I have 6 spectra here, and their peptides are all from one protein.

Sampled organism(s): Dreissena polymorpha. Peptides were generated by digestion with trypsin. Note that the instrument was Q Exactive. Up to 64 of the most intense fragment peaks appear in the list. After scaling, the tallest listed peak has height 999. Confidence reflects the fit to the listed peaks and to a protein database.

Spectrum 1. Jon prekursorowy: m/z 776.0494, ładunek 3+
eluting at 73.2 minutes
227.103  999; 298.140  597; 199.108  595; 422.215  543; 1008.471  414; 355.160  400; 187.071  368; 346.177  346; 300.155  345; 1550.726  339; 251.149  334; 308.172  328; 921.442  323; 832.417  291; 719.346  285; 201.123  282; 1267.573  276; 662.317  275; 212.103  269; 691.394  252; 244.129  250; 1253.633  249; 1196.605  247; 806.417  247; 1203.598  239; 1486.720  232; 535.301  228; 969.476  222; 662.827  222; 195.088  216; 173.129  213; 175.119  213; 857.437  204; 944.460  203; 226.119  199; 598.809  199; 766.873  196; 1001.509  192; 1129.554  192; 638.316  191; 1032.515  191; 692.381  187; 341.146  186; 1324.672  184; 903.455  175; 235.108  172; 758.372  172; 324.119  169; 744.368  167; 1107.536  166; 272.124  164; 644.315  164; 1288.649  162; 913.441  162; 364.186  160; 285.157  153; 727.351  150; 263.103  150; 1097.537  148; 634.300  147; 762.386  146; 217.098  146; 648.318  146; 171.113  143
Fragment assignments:
187.07,b2
300.16,b3
638.32,y5
727.35,y13^2+
766.87,y14-H2O^2+
832.42,y15^2+
857.44,y8-CH4SO
921.44,y8
1008.47,y9
1097.54,y20-NH3^2+
1107.54,y10
1267.57,y11
1486.72,y14-CH4SO
1550.73,y14
Interpretation: DAIYSILPSVC[Carbamidomethyl]VSPADM[Oxidation]KDTK
Estimated confidence: 99%

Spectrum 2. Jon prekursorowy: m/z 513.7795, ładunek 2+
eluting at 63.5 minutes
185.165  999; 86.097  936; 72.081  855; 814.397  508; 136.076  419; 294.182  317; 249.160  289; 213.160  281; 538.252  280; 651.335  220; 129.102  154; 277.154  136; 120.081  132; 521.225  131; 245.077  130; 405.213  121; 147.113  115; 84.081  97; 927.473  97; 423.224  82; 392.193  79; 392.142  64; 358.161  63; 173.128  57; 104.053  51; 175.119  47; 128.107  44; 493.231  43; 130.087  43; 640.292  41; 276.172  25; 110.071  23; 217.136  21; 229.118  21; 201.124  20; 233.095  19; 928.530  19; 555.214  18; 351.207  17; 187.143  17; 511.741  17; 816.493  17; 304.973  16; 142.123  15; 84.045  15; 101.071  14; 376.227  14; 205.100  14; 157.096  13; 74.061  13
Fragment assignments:
72.08,V immonium
84.05,E-H2O immonium
84.08,K-NH3 immonium
86.10,L/I immonium
120.08,F immonium
129.10,y1-H2O
130.09,y1-NH3
136.08,Y immonium
147.11,y1
185.17,a2
201.12,internal ID-CO
213.16,b2
229.12,internal ID
245.08,internal DE
276.17,y2-H2O
277.15,y2-NH3
294.18,y2
358.16,internal IDE
376.23,b3
405.21,y3-H2O
423.22,y3
521.23,y4-NH3
538.25,y4
651.34,y5
814.40,y6
927.47,y7
Interpretation: VLYIDEFK
Estimated confidence: 99%

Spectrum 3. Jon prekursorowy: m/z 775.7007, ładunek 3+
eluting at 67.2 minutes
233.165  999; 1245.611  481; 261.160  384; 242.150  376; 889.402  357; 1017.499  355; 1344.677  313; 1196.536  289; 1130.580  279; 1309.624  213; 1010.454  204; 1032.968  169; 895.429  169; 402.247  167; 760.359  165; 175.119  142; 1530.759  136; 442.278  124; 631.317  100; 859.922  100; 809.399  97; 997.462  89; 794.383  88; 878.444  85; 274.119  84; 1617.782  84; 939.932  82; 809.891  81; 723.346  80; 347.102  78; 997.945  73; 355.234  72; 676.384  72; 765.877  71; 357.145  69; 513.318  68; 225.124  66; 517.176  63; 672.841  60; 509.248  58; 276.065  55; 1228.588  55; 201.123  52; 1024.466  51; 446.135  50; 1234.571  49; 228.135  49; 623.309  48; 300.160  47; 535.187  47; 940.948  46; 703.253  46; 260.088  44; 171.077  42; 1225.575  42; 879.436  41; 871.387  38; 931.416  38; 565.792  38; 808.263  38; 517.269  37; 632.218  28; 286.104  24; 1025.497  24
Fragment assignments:
175.12,y1
228.14,internal LN
233.17,a2
261.16,b2
274.12,internal SW
276.07,internal DC[Carbamidomethyl]
347.10,internal ADC[Carbamidomethyl]
402.25,y3
509.25,y8^2+
517.27,y4
565.79,y9^2+
623.31,y10^2+
631.32,y5
672.84,y11^2+
760.36,y6
765.88,y12^2+
809.40,y13^2+
859.92,y14^2+
871.39,y7-H2O
889.40,y7
931.42,y15-NH3^2+
939.93,y15^2+
1010.45,b17-NH3^2+
1017.50,y8
1024.47,y17-NH3^2+
1032.97,y17^2+
1130.58,y9
1228.59,y10-NH3
1245.61,y10
1344.68,y11
1530.76,y12
1617.78,y13
Interpretation: FLADC[Carbamidomethyl]TSWVDIKEENDLNR
Estimated confidence: 99%
Probable second peptide in the scan: LQIWDTAGQESFR (2+, m/z 775.89): b2 242.15, b3 355.23, y6 723.35, y7 794.38, y8 895.43, y10 1196.54, y11 1309.62

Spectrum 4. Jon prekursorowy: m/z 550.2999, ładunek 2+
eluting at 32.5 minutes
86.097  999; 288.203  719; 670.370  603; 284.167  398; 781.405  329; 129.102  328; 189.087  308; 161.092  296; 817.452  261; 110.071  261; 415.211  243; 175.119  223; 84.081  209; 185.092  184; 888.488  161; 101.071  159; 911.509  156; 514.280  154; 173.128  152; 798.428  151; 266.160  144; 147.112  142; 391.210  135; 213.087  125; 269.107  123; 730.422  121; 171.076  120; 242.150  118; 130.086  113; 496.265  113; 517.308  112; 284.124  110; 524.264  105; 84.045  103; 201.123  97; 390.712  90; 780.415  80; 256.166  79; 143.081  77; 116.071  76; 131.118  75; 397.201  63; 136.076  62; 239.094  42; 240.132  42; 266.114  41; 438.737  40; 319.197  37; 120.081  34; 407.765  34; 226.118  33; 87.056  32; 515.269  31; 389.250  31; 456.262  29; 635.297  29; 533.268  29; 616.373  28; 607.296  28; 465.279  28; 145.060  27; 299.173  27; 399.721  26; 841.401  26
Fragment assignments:
84.05,Q-NH3 immonium
84.08,K-NH3 immonium
86.10,L/I immonium
101.07,Q immonium
110.07,H immonium
129.10,y1-H2O
130.09,y1-NH3
147.11,y1
161.09,a2
171.08,b2-H2O
173.13,internal SL-CO
189.09,b2
201.12,internal SL
242.15,internal LQ
256.17,internal GVV
266.16,y2-H2O
269.11,internal MH
284.17,y2
299.17,internal LQG
391.21,y7-NH3^2+
397.20,y3-H2O
399.72,y7^2+
415.21,y3
456.26,y8^2+
496.27,y4-H2O
514.28,y4
670.37,y6
781.41,y7-NH3
798.43,y7
911.51,y8
Interpretation: TSLQGVVMHK
Estimated confidence: 99%

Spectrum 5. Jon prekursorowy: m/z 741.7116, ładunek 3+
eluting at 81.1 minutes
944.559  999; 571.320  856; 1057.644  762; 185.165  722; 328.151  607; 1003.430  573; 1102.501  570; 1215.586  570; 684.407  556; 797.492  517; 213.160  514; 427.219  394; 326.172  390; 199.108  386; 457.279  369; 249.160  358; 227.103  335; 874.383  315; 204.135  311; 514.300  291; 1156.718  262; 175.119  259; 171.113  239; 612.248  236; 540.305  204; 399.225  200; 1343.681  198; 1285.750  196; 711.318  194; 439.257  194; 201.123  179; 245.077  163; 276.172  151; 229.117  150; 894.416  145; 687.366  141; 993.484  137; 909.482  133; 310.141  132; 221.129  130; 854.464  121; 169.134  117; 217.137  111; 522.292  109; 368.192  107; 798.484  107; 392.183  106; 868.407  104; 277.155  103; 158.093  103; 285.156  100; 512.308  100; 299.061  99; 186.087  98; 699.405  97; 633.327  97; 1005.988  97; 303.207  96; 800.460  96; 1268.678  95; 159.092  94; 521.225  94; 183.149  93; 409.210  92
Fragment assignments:
158.09,y1-NH3
175.12,y1
185.17,a2
213.16,b2
392.18,internal YID
521.23,internal YIDE
612.25,y4
711.32,y5
874.38,y6
1003.43,y7
1005.99,y15^2+
1102.50,y8
1215.59,y9
1343.68,y10
Interpretation: VLYIDEFKLVEYVC[Carbamidomethyl]NYR
Estimated confidence: 99%

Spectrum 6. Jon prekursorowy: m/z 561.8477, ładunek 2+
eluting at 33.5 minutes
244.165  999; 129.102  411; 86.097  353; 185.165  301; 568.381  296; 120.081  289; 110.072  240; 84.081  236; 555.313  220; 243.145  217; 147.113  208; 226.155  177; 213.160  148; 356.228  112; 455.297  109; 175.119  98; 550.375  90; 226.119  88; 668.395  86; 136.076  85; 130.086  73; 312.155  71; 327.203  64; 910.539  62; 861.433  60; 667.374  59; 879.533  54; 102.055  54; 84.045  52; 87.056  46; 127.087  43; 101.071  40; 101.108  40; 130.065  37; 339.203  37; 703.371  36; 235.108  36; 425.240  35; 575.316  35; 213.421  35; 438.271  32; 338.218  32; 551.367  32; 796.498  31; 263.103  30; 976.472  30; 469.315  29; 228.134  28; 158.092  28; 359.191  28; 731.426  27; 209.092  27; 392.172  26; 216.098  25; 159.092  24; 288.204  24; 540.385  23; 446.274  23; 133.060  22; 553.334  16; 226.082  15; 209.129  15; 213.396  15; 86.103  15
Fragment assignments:
84.08,K-NH3 immonium
86.10,L/I immonium
87.06,N immonium
101.11,K immonium
129.10,y1-H2O
130.09,y1-NH3
147.11,y1
185.17,a2
213.16,b2
226.16,y2-H2O
228.13,internal LN
243.15,internal NK
244.17,y2
312.16,internal PVD
327.20,b3
356.23,internal LNK
359.19,y3
425.24,internal IPVD
438.27,b4-NH3
455.30,b4
469.32,internal LNKI
540.39,a5
550.38,b5-H2O
553.33,precursor-NH3^2+
555.31,y5
568.38,b5
668.40,y6
796.50,y7
879.53,b8
910.54,y8
Interpretation: VLNKIPVDPK
Estimated confidence: 99%

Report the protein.
Uncharacterized protein (DPMN_145644, A0A9D4J1D9).

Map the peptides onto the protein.
VLNKIPVDPK (60-69), DAIYSILPSVCVSPADMKDTK (405-425), FLADCTSWVDIKEENDLNR (426-444), TSLQGVVMHK (477-486), VLYIDEFK (558-565), VLYIDEFKLVEYVCNYR (558-574).

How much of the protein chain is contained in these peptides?
Of the 667 residues in the protein, the peptides cover 77, or 12%.